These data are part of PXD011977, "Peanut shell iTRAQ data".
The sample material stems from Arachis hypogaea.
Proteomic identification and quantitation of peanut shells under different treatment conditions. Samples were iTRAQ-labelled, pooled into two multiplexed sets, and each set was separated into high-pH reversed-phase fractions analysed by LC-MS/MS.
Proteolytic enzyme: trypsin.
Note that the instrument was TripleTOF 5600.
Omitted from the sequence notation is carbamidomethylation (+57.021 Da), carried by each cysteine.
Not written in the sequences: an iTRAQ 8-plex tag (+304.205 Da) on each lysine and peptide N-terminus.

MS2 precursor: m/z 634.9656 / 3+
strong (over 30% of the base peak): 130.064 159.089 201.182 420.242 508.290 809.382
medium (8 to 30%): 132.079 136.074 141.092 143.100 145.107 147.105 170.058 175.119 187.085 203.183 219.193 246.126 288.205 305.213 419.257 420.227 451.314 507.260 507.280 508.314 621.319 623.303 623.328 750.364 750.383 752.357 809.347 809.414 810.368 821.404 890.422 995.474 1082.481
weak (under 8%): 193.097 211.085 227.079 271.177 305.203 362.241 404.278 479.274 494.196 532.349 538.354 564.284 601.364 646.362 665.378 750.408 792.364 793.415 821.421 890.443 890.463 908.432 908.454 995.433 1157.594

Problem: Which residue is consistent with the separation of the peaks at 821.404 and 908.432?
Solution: The match is serine (S): gap 87.028, residue mass 87.032.

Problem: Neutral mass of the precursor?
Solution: The m/z less the proton mass (1.00728), all multiplied by 3, is 1901.875 Da.

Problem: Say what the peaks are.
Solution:
ion	m/z
Y immonium	136.074
W immonium	159.089
y1	175.119
y2-NH3	271.177
y2	288.205
whole tag	305.213
b1	420.242
a2	479.274
b2	507.280
y4	508.290
y5	623.303
b4	750.364
y6	752.357
y7-NH3	792.364
a5	793.415
y7	809.382
b5	821.404
b6-H2O	890.422
b6	908.432
y8	995.474
y9	1082.481

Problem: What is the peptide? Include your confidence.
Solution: N(deam)SWGASWGEDGYIR
Probability: 98%

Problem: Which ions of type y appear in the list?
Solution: y1, y2, y4, y5, y6, y7, y8 and y9.

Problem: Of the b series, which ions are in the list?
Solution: b1, b2, b4, b5 and b6.

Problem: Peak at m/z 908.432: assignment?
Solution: m/z: 908.432 | Ion: b6 | Description: the first 6 residues (NSWGAS), charge 1+